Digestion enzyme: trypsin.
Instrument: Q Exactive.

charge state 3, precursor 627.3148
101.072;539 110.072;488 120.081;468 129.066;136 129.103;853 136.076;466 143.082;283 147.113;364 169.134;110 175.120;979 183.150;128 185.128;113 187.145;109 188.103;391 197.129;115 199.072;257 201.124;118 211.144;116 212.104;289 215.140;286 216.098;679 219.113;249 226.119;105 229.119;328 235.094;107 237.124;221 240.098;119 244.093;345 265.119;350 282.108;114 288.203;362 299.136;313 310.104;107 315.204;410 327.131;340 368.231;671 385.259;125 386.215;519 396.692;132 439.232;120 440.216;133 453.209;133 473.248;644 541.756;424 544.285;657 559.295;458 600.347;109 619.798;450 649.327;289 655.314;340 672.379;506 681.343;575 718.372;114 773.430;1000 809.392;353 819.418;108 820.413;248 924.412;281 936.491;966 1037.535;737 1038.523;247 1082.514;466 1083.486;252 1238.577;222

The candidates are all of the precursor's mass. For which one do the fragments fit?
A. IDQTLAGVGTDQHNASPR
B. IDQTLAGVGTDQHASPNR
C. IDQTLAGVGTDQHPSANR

Best fit: B

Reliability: 99%
Annotated peaks: {"y1": 175.120, "y3": 386.215, "y4": 473.248, "y4^2": 237.124, "y5": 544.285, "y6": 681.343, "y7": 809.392, "y8": 924.412, "y10": 1082.514, "y10^2": 541.756, "y12": 1238.577, "y12^2": 619.798, "y13^2": 655.314, "b2": 229.119, "y7-NH3^2": 396.692, "b4-H2O": 440.216, "a2": 201.124, "internal SPN": 299.136, "Imm-Q": 101.072, "Imm-H": 110.072}